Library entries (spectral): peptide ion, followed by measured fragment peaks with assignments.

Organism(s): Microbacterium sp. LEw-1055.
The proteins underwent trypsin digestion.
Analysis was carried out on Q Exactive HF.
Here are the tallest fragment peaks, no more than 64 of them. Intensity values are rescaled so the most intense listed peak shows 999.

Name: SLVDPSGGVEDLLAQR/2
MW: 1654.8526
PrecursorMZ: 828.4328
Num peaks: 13
120.081 60
173.128 999 a_2
175.119 103 y_1
185.092 96 internal PS
201.123 685 b_2
374.214 77 y_3
600.385 88 y_5
844.448 103 y_7
1000.547 68 y_9
1057.550 207 y_10
1144.584 93 y_11
1241.646 542 y_12
1242.633 202
Posterior probability: 99%

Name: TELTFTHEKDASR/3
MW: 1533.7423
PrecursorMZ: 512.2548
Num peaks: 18
110.072 322 imm H
120.081 387 imm F
129.102 74
140.070 461
168.066 113
175.119 314 y_1
185.092 134
203.103 999 a_2
215.139 80 internal LT
221.129 93
231.098 348 b_2
253.165 106
333.188 375 y_3
448.213 101 y_4
576.305 232 y_5
705.349 296 y_6
842.410 131 y_7
943.461 99 y_8
Posterior probability: 99%

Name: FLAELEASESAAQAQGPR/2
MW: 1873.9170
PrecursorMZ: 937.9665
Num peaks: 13
196.858 226
201.085 384 internal AE
233.164 984 a_2
261.159 812 b_2
314.170 860 internal LAE
329.191 336 y_3
332.194 324 b_3
885.449 833 y_9
1014.495 326 y_10
1101.517 419 y_11
1172.554 866 y_12
1301.594 999 y_13
1414.665 283 y_14
Posterior probability: 99%

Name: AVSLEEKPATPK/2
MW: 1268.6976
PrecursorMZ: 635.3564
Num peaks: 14
129.102 354 y_1-H2O
143.118 999 a_2
147.113 82 y_1
171.112 446 b_2
173.128 505 internal SL-CO
201.124 120 internal SL
214.245 77
240.134 159 b_3-H2O
244.165 635 y_2
258.145 387 b_3
353.221 94 b_4-H2O
495.296 127 y_5-H2O
513.303 366 y_5
899.482 101 y_8
Posterior probability: 99%